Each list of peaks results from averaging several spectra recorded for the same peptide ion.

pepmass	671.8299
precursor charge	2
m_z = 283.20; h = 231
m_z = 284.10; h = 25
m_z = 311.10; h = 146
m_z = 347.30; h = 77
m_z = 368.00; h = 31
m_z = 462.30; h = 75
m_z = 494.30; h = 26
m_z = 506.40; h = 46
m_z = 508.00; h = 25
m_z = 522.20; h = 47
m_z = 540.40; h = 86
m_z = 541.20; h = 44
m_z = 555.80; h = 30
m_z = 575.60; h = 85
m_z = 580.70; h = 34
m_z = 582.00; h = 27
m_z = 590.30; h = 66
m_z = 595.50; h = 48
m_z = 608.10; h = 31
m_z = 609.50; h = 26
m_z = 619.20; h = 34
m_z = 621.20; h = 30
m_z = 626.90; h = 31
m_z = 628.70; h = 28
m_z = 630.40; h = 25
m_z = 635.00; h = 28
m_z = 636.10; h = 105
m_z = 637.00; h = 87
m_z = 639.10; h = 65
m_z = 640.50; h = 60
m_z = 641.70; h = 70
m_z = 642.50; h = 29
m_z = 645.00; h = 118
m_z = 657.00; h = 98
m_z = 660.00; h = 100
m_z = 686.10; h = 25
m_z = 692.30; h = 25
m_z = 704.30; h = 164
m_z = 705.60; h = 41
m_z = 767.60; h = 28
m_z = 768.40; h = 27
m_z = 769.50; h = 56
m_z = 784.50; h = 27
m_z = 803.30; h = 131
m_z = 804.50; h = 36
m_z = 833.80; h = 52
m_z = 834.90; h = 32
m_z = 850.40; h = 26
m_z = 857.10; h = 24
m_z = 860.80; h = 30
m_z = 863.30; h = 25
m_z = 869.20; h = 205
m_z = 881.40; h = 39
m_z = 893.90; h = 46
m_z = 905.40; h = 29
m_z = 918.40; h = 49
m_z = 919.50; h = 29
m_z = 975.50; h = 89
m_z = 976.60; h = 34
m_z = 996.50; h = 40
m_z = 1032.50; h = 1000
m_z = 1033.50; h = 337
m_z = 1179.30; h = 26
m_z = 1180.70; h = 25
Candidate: YFGGDVEIDSIK, probability 99%
Monoisotopic mass: 1341.6452 Da | Explained intensity: 57% | Cleavages seen: 8 of 11 | Source protein: Uncharacterized protein UNK4.17 (SPAC2E11.17, O14082) | Protein positions: 251-262
Peak assignments: 347.30 -> y3 +SIK | 462.30 -> y4 +D | 575.60 -> y5 +I | 704.30 -> y6 +E | 803.30 -> y7 +V | 918.40 -> y8 +D | 975.50 -> y9 +G | 1032.50 -> y10 +G | 311.10 -> b2 +YF | 368.00 -> b3 +G | 540.40 -> b5 +GD | 881.40 -> b8 +VEI | 996.50 -> b9 +D | 522.20 -> b5-H2O | 621.20 -> b6-H2O | 863.30 -> b8-H2O | 283.20 -> a2 | 919.50 -> y8 isotope | 976.60 -> y9 isotope | 1033.50 -> y10 isotope

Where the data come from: Sampled organism(s): Schizosaccharomyces pombe. Fragmented using CID. Fragments were measured at unit resolution, so match them within 0.5 m/z.